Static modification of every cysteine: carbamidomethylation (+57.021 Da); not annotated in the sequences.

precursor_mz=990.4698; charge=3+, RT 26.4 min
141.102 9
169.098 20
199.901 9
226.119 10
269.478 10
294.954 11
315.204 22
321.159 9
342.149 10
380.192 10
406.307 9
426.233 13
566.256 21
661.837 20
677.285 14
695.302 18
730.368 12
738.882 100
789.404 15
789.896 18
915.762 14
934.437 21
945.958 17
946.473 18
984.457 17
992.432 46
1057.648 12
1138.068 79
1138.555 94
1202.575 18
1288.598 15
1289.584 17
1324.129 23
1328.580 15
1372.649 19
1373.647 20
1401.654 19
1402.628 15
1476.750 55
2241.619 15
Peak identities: 315.204 y3 +PAK; 661.837 y13++; 1476.750 y15 +PG; 738.882 y15++; 789.404 y16++ +T; 945.958 y19++ +PSE; 1138.068 y23++; 1202.575 y24++ +E; 1288.598 y26++ +GD; 1324.129 y27++ +A; 1372.649 y28++ +P; 934.437 y29+++ +G; 169.098 b2 +PA; 226.119 b3 +G; 566.256 b7; 695.302 b8 +E; 992.432 b11 +PAE; 426.233 y4-H2O; 730.368 y15-NH3++; 677.285 b8-H2O; 141.102 a2; 984.457 precursor-H2O+++
First choice: PAGPAGDEPAESPSETPGPSPAGPTRDEPAK
Match probability: 90%
Modified residues: none | Chemical formula: C125H193N35O49 | Calculated monoisotopic mass: 2968.3686 Da | Precursor mass error: +6.4 ppm | Intensity explained: 64% | Backbone bonds with an ion: 12 of 30 | Species: Homo sapiens | Measured neutral mass: 2968.388 Da

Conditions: The sample material stems from Homo sapiens. The protease here was trypsin. The technique used to fragment the peptides was HCD.